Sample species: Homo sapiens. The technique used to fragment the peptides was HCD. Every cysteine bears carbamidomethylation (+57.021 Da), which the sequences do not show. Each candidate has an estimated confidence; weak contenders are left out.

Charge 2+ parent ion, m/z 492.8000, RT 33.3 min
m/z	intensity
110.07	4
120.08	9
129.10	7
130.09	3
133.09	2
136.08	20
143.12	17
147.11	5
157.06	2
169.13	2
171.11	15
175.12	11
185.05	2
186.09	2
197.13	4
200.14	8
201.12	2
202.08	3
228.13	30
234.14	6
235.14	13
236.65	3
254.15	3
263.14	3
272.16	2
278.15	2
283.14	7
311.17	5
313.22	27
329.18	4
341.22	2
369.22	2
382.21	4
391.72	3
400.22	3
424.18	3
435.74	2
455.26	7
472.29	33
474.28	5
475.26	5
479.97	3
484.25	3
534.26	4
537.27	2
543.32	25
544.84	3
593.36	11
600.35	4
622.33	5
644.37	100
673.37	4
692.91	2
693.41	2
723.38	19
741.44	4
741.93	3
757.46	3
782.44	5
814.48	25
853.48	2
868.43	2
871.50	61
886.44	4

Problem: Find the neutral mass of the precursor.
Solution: The neutral mass is 983.585 Da, from (m/z − 1.00728) × 2.

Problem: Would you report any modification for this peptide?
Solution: No, none to report.

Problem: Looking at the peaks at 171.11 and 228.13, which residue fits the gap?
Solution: Between the peaks lies a gap of 57.02, matching glycine (G), for which the residue mass is 57.02.

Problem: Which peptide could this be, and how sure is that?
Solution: IGGITAPTVR - 0.90

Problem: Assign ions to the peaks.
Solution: a2 at 143.12 | b2 at 171.11 | y1 at 175.12 | a3 at 200.14 | int TV at 201.12 | b3 at 228.13 | y5 2+ at 272.16 | a4 at 313.22 | int GGIT at 329.18 | b4 at 341.22 | y4-NH3 at 455.26 | y4 at 472.29 | y5 at 543.32 | y6 at 644.37 | y8 at 814.48 | y9-H2O at 853.48 | y9 at 871.50

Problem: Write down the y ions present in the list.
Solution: y1, y4, y5, y6, y8 and y9.

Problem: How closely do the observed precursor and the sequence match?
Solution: By calculation the m/z is 492.7955, which means an error of +9.2 ppm.